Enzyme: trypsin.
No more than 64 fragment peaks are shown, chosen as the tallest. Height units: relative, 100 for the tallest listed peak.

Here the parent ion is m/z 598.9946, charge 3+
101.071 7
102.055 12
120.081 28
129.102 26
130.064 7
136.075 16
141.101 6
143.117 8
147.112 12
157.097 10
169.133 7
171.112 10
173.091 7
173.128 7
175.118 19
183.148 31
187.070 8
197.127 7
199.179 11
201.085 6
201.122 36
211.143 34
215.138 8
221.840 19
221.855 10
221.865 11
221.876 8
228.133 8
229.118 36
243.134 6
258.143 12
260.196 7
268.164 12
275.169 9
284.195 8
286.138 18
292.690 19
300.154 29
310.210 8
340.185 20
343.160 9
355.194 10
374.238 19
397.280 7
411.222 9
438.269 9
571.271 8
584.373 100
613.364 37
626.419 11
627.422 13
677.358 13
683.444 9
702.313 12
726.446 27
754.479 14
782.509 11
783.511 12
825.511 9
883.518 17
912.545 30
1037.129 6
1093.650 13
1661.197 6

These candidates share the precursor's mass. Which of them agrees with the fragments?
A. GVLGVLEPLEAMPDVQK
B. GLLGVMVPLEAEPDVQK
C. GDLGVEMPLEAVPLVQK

Final answer: C, GDLGVEMPLEAVPLVQK. How many b and y ions match? 4 for A, 5 for B and 13 for C.

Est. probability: 99%
Explained peaks:
imm. Q	101.071
imm. E	102.055
y1-18	129.102
y1	147.112
a3	258.143
int(AVP)	268.164
y2	275.169
b3	286.138
y5(2+)	292.690
int(EAV)	300.154
int(VPL)	310.210
int(PLE)	340.185
b4	343.160
y3	374.238
int(PLEA)	411.222
int(PLVQ)	438.269
b6	571.271
y5	584.373
y6	683.444
b7	702.313
y7	754.479
y8	883.518
y10	1093.650